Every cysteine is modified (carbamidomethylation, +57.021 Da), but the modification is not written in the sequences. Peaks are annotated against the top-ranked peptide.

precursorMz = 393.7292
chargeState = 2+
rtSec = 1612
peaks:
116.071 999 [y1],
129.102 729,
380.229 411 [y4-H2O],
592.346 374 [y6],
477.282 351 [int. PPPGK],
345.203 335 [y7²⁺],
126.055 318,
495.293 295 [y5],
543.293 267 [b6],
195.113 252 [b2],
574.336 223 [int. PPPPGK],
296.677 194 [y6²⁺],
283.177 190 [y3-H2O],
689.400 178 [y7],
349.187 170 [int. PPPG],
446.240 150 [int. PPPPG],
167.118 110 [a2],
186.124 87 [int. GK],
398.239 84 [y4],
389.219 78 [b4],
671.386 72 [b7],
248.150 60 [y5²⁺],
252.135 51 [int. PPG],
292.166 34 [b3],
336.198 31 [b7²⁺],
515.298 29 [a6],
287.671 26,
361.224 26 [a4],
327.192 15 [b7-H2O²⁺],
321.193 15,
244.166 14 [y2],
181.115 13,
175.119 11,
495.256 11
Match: PPPPPGKP
Certainty: near certain, 99%
Formula: C38H59N9O9
Theoretical neutral mass: 785.4436 Da
Precursor mass error: +0.3 ppm
Residues whose order the peaks leave open: P5-G6

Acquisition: Sample from Homo sapiens. Sample details: material: saliva; clinical group: healthy; fraction: 2. Tandem mass spectra were obtained by HCD.